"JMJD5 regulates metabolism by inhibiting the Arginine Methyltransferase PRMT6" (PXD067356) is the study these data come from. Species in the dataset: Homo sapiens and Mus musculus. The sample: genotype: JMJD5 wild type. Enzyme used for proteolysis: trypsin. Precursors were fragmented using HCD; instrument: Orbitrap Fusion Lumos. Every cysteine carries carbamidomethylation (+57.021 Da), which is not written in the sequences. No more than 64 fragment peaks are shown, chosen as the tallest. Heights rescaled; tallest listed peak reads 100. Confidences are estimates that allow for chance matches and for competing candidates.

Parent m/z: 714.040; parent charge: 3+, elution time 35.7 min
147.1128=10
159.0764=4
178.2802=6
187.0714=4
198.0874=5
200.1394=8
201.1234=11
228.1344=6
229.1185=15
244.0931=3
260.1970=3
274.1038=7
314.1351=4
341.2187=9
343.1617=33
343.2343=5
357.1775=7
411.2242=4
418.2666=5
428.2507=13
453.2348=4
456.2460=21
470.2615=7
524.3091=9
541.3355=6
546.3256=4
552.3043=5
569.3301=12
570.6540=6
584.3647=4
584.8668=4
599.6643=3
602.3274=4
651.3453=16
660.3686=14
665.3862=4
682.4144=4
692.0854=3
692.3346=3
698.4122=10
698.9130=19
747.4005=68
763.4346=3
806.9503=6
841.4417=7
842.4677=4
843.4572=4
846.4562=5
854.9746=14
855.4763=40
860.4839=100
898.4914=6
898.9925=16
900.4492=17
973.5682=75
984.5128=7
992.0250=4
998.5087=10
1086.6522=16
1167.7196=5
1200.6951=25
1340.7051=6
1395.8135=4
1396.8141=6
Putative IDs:
* ASGESPSEPMPTGRVVGILQK (fairly confident)
Modifications: none; Theoretical neutral mass: 2139.0994 Da; Share of listed intensity explained: 11%; Cleavages seen: 6 of 20; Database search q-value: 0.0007
Peak identities:
147.1128,y1
159.0764,b2
198.0874,b3-H2O
541.3355,y5-NH3
584.3647,y11++
584.8668,y11++ isotope
698.4122,y13++
846.4562,y16-NH3++
854.9746,y16++
898.4914,y17++
1167.7196,y11
1395.8135,y13
1396.8141,y13 isotope
Looks chimeric with: VENLLLSNQGTIK, charge 2, m/z 714.91; its peaks: b2 229.1185, y2 260.1970, b3 343.1617, y4 418.2666, b4 456.2460, y5 546.3256, b5 569.3301, y6 660.3686, b6 682.4144, y7 747.4005, y8 860.4839, y9 973.5682, y10 1086.6522, y11 1200.6951